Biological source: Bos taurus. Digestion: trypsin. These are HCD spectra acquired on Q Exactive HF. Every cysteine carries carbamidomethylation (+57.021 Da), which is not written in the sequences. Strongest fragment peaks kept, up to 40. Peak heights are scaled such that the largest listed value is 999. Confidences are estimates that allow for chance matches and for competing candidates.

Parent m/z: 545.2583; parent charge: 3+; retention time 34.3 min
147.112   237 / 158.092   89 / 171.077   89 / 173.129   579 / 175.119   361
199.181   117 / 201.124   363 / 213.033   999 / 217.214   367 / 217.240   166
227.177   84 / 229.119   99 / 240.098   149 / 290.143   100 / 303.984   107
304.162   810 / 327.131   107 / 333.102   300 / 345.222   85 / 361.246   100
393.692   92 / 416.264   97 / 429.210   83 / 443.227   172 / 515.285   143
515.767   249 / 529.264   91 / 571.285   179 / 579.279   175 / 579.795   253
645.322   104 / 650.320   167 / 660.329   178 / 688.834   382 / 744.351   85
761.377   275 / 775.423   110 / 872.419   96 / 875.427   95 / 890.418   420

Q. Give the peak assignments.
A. 158.092 y1-NH3 | 175.119 y1 | 240.098 b2-H2O | 304.162 y2 | 327.131 b3-H2O | 515.767 y8 2+ | 579.795 y9 2+ | 645.322 y10 2+ | 688.834 y11 2+ | 744.351 y12-NH3 2+

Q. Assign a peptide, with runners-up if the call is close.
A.
  EQSMQAELERQER (confidence 99%)